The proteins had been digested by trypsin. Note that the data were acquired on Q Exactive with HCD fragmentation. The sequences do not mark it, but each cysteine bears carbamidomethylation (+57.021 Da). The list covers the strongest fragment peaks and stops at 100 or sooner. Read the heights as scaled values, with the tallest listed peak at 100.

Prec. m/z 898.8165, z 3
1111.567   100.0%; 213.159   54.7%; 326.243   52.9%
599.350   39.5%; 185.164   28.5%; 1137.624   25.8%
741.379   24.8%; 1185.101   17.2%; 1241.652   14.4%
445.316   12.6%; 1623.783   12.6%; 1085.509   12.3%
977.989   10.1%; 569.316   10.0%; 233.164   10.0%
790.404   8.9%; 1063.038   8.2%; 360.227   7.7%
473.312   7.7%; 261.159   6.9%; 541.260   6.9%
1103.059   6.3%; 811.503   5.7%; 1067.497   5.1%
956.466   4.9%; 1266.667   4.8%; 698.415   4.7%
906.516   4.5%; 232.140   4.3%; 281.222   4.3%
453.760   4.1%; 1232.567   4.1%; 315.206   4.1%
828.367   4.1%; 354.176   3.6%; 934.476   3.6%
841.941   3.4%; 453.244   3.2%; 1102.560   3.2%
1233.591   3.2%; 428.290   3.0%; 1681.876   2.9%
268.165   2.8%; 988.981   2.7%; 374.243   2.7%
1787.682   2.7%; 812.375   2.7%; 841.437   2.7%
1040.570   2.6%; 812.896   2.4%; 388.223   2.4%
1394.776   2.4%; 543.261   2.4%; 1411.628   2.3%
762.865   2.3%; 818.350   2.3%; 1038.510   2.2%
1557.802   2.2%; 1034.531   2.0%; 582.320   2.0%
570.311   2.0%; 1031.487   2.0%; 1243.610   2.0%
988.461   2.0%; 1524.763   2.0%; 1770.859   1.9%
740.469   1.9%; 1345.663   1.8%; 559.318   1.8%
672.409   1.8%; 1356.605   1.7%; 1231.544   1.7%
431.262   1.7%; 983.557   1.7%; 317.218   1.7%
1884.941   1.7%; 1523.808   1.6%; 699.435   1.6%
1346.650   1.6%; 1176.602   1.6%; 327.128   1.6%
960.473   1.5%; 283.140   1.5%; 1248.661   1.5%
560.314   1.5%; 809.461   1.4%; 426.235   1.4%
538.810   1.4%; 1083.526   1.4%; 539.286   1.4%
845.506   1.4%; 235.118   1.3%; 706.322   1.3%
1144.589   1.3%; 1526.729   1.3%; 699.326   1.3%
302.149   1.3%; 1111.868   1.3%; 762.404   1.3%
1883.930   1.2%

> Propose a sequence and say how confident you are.
LVLFPGLSADSAEKEPGGDLVPANAVK
Confidence in the match: 99%

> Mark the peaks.
317.218 y3 +AVK
431.262 y4 +N
599.350 y6 +PA
698.415 y7 +V
811.503 y8 +L
983.557 y10 +GD
1040.570 y11 +G
1137.624 y12 +P
569.316 y12++
1266.667 y13 +E
1523.808 y15 +EK
762.404 y15++
1681.876 y17 +SA
841.437 y17++
934.476 y19++ +AD
977.989 y20++ +S
1034.531 y21++ +L
1063.038 y22++ +G
1111.567 y23++ +P
1185.101 y24++ +F
790.404 y24+++
1241.652 y25++ +L
213.159 b2 +LV
326.243 b3 +L
473.312 b4 +F
740.469 b7 +PGL
1557.802 b15
1883.930 b19
582.320 y6-NH3
560.314 y12-H2O++
1248.661 y13-H2O
1102.560 y23-H2O++
1103.059 y23-NH3++
185.164 a2
445.316 a4
233.164 internal LF-CO
261.159 internal LF
268.165 internal PGL
283.140 internal PAN
302.149 internal FPG
327.128 internal PGGD
354.176 internal PANA
360.227 internal VLF
426.235 internal PGLSA
453.244 internal PANAV
539.286 internal PGGDLV
541.260 internal PGLSAD
841.941 y17++ 13C
1884.941 b19 13C